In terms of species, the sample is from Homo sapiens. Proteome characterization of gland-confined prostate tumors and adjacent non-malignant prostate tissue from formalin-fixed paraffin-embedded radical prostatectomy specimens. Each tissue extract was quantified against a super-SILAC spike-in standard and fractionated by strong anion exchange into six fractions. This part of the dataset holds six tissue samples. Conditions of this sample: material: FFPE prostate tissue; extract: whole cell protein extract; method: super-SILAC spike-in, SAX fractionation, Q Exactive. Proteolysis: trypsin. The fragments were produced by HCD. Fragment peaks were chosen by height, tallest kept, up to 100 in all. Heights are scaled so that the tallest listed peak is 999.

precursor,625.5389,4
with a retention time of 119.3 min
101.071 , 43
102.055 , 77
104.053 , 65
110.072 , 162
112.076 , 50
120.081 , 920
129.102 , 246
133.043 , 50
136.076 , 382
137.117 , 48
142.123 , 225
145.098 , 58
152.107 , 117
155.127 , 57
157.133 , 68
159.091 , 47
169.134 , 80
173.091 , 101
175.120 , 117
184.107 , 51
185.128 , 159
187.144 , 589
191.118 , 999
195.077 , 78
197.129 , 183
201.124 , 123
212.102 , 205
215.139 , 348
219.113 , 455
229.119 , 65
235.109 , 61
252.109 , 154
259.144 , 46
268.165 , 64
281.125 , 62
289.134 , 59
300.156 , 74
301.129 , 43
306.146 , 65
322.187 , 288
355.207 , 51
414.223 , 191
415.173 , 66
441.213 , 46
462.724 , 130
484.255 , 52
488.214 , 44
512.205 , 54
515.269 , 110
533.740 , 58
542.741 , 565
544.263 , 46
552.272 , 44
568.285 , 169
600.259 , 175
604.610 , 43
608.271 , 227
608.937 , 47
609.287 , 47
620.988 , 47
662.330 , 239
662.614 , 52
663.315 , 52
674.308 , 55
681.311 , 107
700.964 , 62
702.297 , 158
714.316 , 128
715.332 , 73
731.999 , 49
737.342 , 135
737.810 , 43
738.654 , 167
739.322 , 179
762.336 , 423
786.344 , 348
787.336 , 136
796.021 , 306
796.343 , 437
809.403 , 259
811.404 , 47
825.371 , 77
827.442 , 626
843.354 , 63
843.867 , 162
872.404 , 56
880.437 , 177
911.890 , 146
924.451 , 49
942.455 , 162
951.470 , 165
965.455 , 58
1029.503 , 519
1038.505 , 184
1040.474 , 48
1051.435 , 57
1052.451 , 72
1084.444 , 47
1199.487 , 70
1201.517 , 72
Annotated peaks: 175.120: y1 +R | 322.187: y2 +F | 552.272: y4 +TE | 681.311: y5 +E | 796.343: y6 +D | 924.451: y7 +K | 462.724: y7²⁺ | 542.741: y8²⁺ +C(cam) | 1199.487: y9 +N(deam) | 600.259: y9²⁺ | 702.297: y11²⁺ +GF | 737.810: y12²⁺ +A | 786.344: y13²⁺ +P | 843.354: y14²⁺ +N | 911.890: y15²⁺ +H | 608.271: y15³⁺ | 662.614: y16³⁺ +Y | 700.964: y17³⁺ +D | 738.654: y18³⁺ +L | 762.336: y19³⁺ +A | 796.021: y20³⁺ +T | 215.139: b2 +LT | 663.315: y5-H2O | 533.740: y8-H2O²⁺ | 197.129: b2-H2O | 268.165: b3-H2O | 568.285: b11-H2O²⁺ | 843.867: b15-NH3²⁺ | 187.144: a2 | 145.098: int. TA-CO | 157.133: int. AL-CO | 173.091: int. TA | 184.107: int. NP-CO | 185.128: int. AL | 201.124: int. LD-CO | 212.102: int. NP | 229.119: int. LD | 252.109: int. HN | 289.134: int. C(cam)K | 300.156: int. ALD | 301.129: int. YH | 415.173: int. YHN | 488.214: int. PAGFN(deam) | 102.055: imm(E) | 110.072: imm(H) | 120.081: imm(F) | 133.043: imm(C(cam)) | 136.076: imm(Y)
Leading candidate: LTALDYHNPAGFN(deam)C(cam)KDETEFR, probability 99%
Mods: deamidation on N13 and carbamidomethylation on C14
Precursor mass error: +3.7 ppm
Backbone bonds with an ion: 18 of 20
Protein match: RNA transcription, translation and transport factor protein (RTRAF, Q9Y224)
Residues: 6-26
Residues the ladder does not order: G11-F12, T18-E19